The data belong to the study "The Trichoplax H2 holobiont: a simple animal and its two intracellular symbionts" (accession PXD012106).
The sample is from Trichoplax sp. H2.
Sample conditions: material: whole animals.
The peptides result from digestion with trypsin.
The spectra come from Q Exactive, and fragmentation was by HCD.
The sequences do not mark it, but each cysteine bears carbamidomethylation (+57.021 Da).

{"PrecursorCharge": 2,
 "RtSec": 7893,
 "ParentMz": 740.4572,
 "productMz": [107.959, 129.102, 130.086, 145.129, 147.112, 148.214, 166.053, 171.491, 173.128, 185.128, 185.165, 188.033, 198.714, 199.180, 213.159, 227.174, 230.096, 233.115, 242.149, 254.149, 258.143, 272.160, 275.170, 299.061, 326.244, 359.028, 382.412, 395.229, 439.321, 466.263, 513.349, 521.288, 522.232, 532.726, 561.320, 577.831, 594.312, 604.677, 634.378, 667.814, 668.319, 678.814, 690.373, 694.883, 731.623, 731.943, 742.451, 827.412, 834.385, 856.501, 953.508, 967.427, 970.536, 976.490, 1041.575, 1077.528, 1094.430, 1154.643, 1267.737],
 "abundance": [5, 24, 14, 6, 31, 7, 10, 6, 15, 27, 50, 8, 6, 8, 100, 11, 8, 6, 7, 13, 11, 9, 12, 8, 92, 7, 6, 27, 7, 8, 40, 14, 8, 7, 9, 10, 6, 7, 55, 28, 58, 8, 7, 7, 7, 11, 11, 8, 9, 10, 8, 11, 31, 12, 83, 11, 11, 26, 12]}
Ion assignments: y1 +K = 147.112; y4 +PIR = 513.349; y6 +TQ = 742.451; y7 +N = 856.501; y8 +N = 970.536; y9 +A = 1041.575; y9++ = 521.288; y10 +I = 1154.643; y10++ = 577.831; y11 +L = 1267.737; y11++ = 634.378; b2 +LV = 213.159; b3 +L = 326.244; b4 +I = 439.321; y1-H2O = 129.102; y1-NH3 = 130.086; y8-NH3 = 953.508; a2 = 185.165; precursor-NH3++ = 731.943; int(IA) = 185.128; int(LI-CO) = 199.180; int(LI) = 227.174
Possible identities:
#1 LVLIANNTQPIRK 99%
Molecular formula: C66H118N20O18 | Calculated mass: 1478.8933 Da | Precursor error: +4.4 ppm | Explained intensity: 63% | Measured neutral mass: 1478.900 Da | Order taken from the database: L1-V2, T8-Q9, P10-R12